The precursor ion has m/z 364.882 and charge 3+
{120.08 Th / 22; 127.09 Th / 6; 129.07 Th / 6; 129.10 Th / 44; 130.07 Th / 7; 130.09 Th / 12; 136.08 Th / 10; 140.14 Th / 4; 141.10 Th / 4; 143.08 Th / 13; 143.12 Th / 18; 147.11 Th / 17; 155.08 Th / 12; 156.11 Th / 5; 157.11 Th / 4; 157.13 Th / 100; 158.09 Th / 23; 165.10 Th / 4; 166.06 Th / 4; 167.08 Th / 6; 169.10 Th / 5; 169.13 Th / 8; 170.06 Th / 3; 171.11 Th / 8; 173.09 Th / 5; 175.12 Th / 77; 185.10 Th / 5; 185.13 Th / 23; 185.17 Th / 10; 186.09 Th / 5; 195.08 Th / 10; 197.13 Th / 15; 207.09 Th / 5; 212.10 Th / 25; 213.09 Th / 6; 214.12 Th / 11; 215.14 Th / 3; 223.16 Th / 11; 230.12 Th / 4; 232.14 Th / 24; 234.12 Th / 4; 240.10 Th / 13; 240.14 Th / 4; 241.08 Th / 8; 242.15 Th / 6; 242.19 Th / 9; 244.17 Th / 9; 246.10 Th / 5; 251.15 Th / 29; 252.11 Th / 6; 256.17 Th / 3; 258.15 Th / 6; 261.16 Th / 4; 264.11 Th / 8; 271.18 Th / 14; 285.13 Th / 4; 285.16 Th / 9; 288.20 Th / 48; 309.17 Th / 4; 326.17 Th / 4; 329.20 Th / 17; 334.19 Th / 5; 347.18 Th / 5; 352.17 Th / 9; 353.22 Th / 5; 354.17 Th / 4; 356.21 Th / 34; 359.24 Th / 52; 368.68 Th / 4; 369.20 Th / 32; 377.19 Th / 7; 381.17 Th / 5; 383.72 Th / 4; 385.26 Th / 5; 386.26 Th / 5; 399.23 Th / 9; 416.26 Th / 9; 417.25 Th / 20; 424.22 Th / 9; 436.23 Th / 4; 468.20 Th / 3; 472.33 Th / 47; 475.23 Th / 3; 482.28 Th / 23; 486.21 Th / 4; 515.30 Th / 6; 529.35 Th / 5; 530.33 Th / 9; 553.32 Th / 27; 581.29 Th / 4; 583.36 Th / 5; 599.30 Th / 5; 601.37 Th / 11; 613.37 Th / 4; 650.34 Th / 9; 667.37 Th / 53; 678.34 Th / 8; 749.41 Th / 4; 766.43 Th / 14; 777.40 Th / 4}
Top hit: AIAAVNALHGR
How sure: 99%
Modifications: none
Calculated monoisotopic mass: 1091.6200 Da
Intensity explained: 35%
Cleavages seen: 9 of 10
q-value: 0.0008
Species: Homo sapiens
Termini: one end was not made by the enzyme
Peak identities: 157.11 is y1-18, 157.13 is a2, 158.09 is y1-17, 175.12 is y1, 185.10 is y3^2, 185.13 is b2, 232.14 is y2, 242.15 is internal AAV, 256.17 is b3, 334.19 is y6^2, 352.17 is y3-17, 369.20 is y3, 383.72 is y7^2, 436.23 is internal NALH, 482.28 is y4, 553.32 is y5, 650.34 is y6-17, 667.37 is y6, 749.41 is y7-17, 766.43 is y7

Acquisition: The specimen is from Homo sapiens. Sample details: strain: HEK293T; material: cells; genotype: Flag-YAP with HA-TAK1 overexpression; extract: anti-Flag immunoprecipitate (YAP). enzyme=trypsin. For these measurements the instrument was LTQ Orbitrap Elite and fragmentation was done by HCD.